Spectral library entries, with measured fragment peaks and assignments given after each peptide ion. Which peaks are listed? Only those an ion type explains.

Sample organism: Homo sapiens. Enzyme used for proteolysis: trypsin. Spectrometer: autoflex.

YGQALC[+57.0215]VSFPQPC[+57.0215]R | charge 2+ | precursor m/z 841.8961
[657.3116, 100.0] = y_5
[891.4099, 98.3] = y_7
[804.3761, 81.2] = y_6
[833.8851, 41.2] = prec-NH3 2+ isotope
[432.1993, 41.0] = y_3
[420.1893, 36.6] = b_4
[990.4773, 34.0] = y_8
[515.2546, 31.4] = b_5-H2O
[542.2478, 29.0] = y_4-H2O
[723.3366, 27.9] = y_12-NH3 2+
[640.2855, 27.7] = y_5-NH3
[833.3864, 27.3] = prec-NH3 2+
[760.3654, 26.1] = y_13 2+
[722.8402, 25.9] = y_12-H2O 2+
ID confidence: 99%